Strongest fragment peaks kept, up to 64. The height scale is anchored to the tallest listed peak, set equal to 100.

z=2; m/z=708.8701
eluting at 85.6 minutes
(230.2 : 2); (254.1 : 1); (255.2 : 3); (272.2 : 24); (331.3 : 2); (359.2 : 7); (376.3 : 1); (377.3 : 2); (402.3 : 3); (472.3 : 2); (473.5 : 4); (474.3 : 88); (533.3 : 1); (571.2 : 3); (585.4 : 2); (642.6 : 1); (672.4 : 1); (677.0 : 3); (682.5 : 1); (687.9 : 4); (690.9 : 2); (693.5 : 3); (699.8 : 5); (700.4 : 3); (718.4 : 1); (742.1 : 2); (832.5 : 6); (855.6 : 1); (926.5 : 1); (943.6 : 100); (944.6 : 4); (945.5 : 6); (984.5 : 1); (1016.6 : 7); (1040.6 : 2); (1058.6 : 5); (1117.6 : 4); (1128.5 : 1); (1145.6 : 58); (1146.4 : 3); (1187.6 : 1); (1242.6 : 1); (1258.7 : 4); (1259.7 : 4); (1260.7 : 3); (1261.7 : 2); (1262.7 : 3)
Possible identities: {"[+229.1629]-EDPFNIAEPR": 0.99}
PTMs: a TMT 6/10/11-plex tag on the N-terminus
Elemental formula: C60[13C]4H98N15[15N]O20
Precursor mass error: +0.6 ppm
Backbone bonds with an ion: 8 of 9
From protein: Zinc finger protein 281 (ZNF281, Q9Y2X9)
Location: 623-632
Residues whose order the peaks leave open: P3-F4
Fragment matches:
272.2	y2
472.3	y4
943.6	y8
1058.6	y9
359.2	b1
474.3	b2
718.4	b4
832.5	b5
945.5	b6
1016.6	b7
1145.6	b8
1242.6	b9
255.2	y2-NH3
1040.6	y9-H2O
1128.5	b8-NH3
331.3	a1
1117.6	a8
944.6	y8 iso1

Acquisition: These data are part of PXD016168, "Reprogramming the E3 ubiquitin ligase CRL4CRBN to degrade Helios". Taxonomy: Homo sapiens. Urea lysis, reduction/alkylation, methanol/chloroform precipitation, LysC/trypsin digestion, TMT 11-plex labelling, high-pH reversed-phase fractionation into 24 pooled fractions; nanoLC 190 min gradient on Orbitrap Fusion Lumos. The sample: run type: fraction series; strain: Jurkat; material: cells; health: T-cell acute lymphoblastic leukemia cell line; time: 4 hours; tmt channels: vehicle (DMSO) x3, ALV1 1 µM, ALV2 1 µM; fraction: 10. Proteins were digested with trypsin. Mass spectrometer: Orbitrap Fusion Lumos. Fragmentation method: CID. Expect fragment mass errors of up to 0.5 m/z.